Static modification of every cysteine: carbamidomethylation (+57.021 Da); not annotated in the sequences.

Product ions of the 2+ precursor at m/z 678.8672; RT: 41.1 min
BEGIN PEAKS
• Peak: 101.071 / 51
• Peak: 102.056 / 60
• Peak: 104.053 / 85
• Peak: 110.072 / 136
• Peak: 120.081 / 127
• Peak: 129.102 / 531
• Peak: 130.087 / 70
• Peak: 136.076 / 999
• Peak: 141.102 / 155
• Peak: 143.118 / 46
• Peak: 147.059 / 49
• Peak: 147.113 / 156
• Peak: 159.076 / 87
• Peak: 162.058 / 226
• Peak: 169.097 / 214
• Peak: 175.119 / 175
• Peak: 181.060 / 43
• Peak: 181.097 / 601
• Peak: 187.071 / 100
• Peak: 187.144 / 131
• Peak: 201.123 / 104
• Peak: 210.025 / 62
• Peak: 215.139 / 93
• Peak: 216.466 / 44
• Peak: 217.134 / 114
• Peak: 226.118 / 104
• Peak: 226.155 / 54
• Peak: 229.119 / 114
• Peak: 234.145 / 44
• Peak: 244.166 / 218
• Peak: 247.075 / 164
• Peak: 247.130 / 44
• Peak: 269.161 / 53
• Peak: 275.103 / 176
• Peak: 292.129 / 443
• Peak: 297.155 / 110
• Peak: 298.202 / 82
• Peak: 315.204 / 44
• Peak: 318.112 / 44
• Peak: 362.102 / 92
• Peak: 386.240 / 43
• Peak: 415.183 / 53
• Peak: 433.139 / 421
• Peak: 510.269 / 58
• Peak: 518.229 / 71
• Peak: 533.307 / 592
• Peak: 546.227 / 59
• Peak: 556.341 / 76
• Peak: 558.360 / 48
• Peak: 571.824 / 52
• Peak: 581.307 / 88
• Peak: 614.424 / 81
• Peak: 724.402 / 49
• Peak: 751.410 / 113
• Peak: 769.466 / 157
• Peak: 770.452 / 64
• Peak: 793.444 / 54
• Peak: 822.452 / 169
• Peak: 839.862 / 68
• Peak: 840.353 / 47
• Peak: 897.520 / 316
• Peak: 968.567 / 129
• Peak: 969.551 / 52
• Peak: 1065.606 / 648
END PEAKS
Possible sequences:
1. YQPAGAGGVAVAAPK, secure, 99%
Calculated monoisotopic mass: 1355.7197 Da
Precursor mass error: +0.1 ppm
Share of listed intensity explained: 51%
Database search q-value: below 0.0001
Source protein: WW domain-containing protein (Esi_0024_0029, D8LJ33)
Organism: Ectocarpus siliculosus
Observed mass: 1355.720 Da
Order taken from the database: Y1-Q2, P3-A4, G5-V9, A10-V11
Peak identities: imm Q (101.071); y(1)-H2O (129.102); y(1)-NH3 (130.087); imm Y (136.076); PA-CO internal (141.102); y(1) (147.113); PA internal (169.097); QP internal (226.118); y(2)-H2O (226.155); y(2) (244.166); b(2)-NH3 (275.103); b(2) (292.129); QPA internal (297.155); y(3) (315.204); y(4) (386.240); y(13)++ (533.307); y(6) (556.341); y(11) (897.520); y(13) (1065.606)

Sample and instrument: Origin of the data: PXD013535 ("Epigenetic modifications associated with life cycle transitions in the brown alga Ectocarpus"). Species: Ectocarpus siliculosus. Experimental condition: strain: Ec32; material: histones from isolated nuclei; extract: acid-extracted histones, SDS-PAGE gel band, protease digest. Protease: trypsin. Fragmentation was carried out by HCD, with Q Exactive HF-X as the instrument.